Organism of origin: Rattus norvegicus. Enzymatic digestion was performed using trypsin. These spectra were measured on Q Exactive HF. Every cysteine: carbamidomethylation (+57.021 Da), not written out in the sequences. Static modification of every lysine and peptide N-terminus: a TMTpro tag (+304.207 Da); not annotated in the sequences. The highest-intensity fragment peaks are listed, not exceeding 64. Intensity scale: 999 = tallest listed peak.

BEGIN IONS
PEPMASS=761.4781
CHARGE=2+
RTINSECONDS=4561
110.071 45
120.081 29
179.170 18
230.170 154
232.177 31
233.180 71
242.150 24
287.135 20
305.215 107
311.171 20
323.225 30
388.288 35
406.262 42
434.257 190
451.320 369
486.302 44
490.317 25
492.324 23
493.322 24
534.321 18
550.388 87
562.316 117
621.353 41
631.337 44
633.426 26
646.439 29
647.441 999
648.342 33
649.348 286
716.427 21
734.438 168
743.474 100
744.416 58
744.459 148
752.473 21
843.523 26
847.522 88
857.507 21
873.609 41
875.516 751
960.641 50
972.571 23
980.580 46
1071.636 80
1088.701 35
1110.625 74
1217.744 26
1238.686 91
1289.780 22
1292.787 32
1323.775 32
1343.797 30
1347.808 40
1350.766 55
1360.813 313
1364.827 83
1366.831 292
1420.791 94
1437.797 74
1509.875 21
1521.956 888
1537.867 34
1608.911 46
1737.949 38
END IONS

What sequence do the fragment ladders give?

The precursor has m/z 761.4781 and charge 2+, which gives a neutral mass of 1520.942 Da.

From the C-terminus, the y series, with water plus one proton (19.018) as its origin:
y1 451.320: +432.302 = K(+304.21)
y2 550.388: +99.068 = V
y3 647.441: +97.053 = P
y5 873.609: +226.168 = possibly L/I + L/I
y6 960.641: +87.032 = S
y7 1088.701: +128.060 = Q
Beyond the last y ion, up to the whole peptide (MH+): 433.25 = E with the terminal +304.21

b series | from N-terminus | start H+ (1.007):
b1 434.257: +433.250 = E with the terminal +304.21
b2 562.316: +128.059 = Q
b3 649.348: +87.032 = S
b5 875.516: +226.168 = possibly L/I + L/I
b6 972.571: +97.055 = P
b7 1071.636: +99.065 = V
Between the last b ion and the whole peptide (MH+ - H2O): 432.30 = K(+304.21)

Sequence with mass gaps: EQS{226.168}PVK.

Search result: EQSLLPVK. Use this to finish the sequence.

LL weighs 226.168, for the gap of 226.168.
The peptide's calculated mass is 1520.942 Da.

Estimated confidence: 0.99
What each peak is:
305.22 intact tag
406.26 a1
434.26 b1
451.32 y1
534.32 a2
550.39 y2
562.32 b2
621.35 a3
631.34 b3-H2O
647.44 y3
649.35 b3
744.42 b4-H2O
752.47 p-H2O^2
847.52 a5
857.51 b5-H2O
873.61 y5
875.52 b5
960.64 y6
972.57 b6
1071.64 b7
1088.70 y7
1521.96 p